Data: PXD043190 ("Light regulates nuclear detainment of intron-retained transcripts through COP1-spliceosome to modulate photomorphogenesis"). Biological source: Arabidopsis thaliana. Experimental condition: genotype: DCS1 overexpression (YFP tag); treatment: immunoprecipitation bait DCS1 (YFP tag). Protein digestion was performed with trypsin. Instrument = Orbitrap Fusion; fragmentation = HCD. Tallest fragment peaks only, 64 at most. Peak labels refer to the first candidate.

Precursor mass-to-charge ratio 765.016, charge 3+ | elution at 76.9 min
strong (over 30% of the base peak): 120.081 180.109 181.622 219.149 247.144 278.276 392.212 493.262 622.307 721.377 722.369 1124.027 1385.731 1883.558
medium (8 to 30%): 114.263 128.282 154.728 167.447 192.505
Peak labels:
y4 392.212
y5 +T 493.262
y6 +E 622.307
y7 +V 721.377
b2 +VF 247.144
a2 219.149
imm. F 120.081
Top hit: VFTYDNTASETDEVVETSTGK
ID confidence: strong
Modified residues: none
Molecular formula: C97H149N23O41
Theoretical neutral mass: 2292.0281 Da
Intensity explained: 48%
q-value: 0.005
Source protein: Zinc finger CCCH domain-containing protein 33 (ZFN1, Q8GXX7)
Order not shown by the fragments: V1-F2, T3-V14, S18-K21